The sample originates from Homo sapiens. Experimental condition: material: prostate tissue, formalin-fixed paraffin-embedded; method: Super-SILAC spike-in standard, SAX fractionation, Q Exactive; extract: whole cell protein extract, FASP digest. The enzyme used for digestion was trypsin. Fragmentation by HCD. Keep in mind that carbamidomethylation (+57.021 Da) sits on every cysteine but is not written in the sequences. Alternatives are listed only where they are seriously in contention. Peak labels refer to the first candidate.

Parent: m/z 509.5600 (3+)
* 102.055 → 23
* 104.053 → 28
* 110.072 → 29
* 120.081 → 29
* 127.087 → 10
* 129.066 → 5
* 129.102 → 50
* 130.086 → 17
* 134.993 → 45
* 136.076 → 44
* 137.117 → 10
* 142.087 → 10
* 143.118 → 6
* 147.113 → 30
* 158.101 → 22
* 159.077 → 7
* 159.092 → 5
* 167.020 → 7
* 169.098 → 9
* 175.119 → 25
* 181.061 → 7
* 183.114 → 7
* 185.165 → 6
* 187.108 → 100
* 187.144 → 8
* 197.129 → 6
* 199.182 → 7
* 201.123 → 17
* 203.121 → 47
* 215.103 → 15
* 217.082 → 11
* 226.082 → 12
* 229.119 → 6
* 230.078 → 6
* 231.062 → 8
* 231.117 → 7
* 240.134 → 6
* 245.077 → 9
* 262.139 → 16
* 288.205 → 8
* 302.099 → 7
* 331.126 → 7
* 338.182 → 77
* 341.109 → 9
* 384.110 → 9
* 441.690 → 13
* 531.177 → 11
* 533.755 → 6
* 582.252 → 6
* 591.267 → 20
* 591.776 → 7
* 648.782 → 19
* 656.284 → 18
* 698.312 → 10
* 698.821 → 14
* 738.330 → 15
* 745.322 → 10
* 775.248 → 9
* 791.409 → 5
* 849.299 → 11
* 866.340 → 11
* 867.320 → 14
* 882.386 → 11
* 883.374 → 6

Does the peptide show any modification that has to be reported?
Yes. What should be reported: deamidation on N3.

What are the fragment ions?
147.113 (y1 +K), 262.139 (y2 +D), 591.267 (y5 +AEE), 738.330 (y6 +F), 533.755 (y9++ +AEK), 648.782 (y11++ +N[+0.9840]D), 698.312 (y12++ +V), 231.117 (b2 +MV), 129.102 (y1-H2O), 130.086 (y1-NH3), 203.121 (a2), 302.099 (int(N[+0.9840]DA)), 102.055 (imm(E)), 104.053 (imm(M)), 120.081 (imm(F))

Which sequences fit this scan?
MVN[+0.9840]DAEKFAEEDK
Certainty: 0.99
Next best: none

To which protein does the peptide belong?
Endoplasmic reticulum chaperone BiP (HSPA5, P11021), residues 541 to 553.

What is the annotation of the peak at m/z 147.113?
At m/z 147.113 the ion is y1, which denotes the last residue (K), charge 1+.

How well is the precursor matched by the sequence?
m/z (calc) = 509.5608; error = -1.6 ppm.

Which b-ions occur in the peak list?
b2.